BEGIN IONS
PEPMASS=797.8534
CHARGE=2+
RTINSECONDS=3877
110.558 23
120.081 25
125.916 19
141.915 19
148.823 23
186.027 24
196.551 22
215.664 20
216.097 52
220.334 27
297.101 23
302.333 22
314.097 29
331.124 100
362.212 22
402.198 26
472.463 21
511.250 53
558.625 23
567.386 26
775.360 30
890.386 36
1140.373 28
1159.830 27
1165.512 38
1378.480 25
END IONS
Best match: SQDVFQDTYYNSK (99%)
Backbone bonds with an ion: 6 of 12
Protein: Acetylserotonin O-methyltransferase-like (ASMTL, A0A671Y0B6)
Location: 528-540
Species: Sparus aurata
Measured neutral mass: 1593.692 Da
Annotated peaks: y(4) (511.250) | y(6) (775.360) | y(7) (890.386) | y(9) (1165.512) | b(2) (216.097) | b(3) (331.124) | b(3)-NH3 (314.097) | immonium F (120.081)

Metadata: The sample was taken from Sparus aurata. Sample conditions: material: liver; trial: hypoxia; time: 48 h. Digestion: trypsin. Spectra were acquired on Q Exactive.